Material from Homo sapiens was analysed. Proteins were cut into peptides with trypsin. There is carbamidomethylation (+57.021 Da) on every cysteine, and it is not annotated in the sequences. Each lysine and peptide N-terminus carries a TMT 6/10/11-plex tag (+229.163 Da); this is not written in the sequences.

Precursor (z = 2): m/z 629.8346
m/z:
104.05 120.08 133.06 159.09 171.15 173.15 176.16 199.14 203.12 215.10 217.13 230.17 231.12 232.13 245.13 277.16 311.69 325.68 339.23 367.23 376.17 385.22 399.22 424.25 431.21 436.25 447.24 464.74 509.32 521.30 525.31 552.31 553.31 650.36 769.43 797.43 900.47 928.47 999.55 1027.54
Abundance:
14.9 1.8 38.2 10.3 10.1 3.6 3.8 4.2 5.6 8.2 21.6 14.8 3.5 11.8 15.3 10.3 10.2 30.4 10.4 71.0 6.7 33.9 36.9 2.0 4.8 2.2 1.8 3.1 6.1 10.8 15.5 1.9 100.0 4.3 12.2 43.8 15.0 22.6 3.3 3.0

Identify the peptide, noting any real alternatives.
  HWPFMVVN - 0.99

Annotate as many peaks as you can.
b2 = 553.31 | b1 = 367.23 | b4 = 797.43 | y1 = 133.06 | b4(2+) = 399.22 | b5 = 928.47 | internal-PF-28 = 217.13 | a2 = 525.31 | internal-PF = 245.13 | a5 = 900.47 | imm(M) = 104.05 | cleaved tag = 230.17 | a4 = 769.43 | y2 = 232.13 | a1 = 339.23 | imm(W) = 159.09 | internal-VV-28 = 171.15 | y2-17 = 215.10 | internal-PFM = 376.17 | internal-MV-28 = 203.12 | internal-WPF = 431.21 | b3 = 650.36 | internal-VV = 199.14 | internal-MV = 231.12 | a6 = 999.55 | b5(2+) = 464.74 | b6 = 1027.54 | imm(F) = 120.08

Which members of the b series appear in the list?
b1, b2, b3, b4, b5 and b6.

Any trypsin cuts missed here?
None.

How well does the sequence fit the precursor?
Error +1.2 ppm vs. calculated m/z 629.8338.

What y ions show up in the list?
y1 and y2.